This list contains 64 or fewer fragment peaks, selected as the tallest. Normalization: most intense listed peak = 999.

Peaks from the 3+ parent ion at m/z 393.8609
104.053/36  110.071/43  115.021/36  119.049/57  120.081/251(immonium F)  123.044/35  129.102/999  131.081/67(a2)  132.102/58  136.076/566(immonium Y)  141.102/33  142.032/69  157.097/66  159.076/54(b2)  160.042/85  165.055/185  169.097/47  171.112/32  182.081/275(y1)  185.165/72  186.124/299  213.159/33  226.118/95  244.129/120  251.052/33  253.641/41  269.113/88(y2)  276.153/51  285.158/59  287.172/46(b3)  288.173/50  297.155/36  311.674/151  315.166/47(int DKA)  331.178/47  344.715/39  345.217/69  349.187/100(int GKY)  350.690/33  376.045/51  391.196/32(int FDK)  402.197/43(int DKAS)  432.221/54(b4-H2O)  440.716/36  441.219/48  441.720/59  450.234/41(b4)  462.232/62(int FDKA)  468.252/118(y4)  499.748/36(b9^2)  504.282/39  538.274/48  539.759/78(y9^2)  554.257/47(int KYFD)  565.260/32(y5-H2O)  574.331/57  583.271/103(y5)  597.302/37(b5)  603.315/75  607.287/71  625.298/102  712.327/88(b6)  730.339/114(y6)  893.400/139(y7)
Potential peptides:
* TGKYFDKASY	99%
PTMs: none
Molecular formula: C55H78N12O17
Calculated monoisotopic mass: 1178.5608 Da
Mass error: +0.1 ppm
Share of listed intensity explained: 41%
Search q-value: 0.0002
Protein: Transketolase (TKT, P29401)
Location: 138-147
Taxon: Homo sapiens
Neutral mass: 1178.561 Da

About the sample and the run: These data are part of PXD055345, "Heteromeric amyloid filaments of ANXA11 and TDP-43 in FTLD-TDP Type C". Sampled organism(s): Homo sapiens. Sample details: material: prefrontal cortex, sarkosyl-insoluble filament extract; clinical group: FTLD-TDP type C; extract: sarkosyl-insoluble, chymotrypsin digest; fraction: 2. The enzyme used for digestion was chymotrypsin. MS2 spectra: HCD, acquired on Q Exactive Plus.